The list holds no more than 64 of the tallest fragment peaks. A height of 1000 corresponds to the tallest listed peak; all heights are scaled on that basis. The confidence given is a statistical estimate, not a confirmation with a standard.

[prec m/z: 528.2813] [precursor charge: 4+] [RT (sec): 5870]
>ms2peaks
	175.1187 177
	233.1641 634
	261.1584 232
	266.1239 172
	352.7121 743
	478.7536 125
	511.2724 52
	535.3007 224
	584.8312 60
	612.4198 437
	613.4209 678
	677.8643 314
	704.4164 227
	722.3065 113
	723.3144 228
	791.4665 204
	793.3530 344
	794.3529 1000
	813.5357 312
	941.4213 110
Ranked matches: {"IKDAQEAGEVIHDPLYRR": "90%"}
Elemental formula: C92H148N28O29 | Theoretical neutral mass: 2109.0967 Da | Precursor mass error: -0.3 ppm | Organism: Pseudomonas putida | Precursor neutral mass: 2109.096 Da | Order not shown by the fragments: I1-A7, G8-E9, H12-D13, P14-R17
Labelled peaks:
175.1187: y1
352.7121: y5^2+
478.7536: y7^2+
535.3007: y8^2+
584.8312: y9^2+
677.8643: y11^2+
704.4164: y5

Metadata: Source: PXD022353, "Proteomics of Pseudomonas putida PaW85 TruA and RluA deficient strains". Sample organism: Pseudomonas putida KT2440. Recorded for this sample: strain: PaW85 (KT2440 isogenic); material: whole cells; genotype: truA deletion; medium: M9 glucose + casamino acids; time: mid-log phase. The peptides come from proteins digested with trypsin. The mass spectrometer was LTQ Orbitrap XL.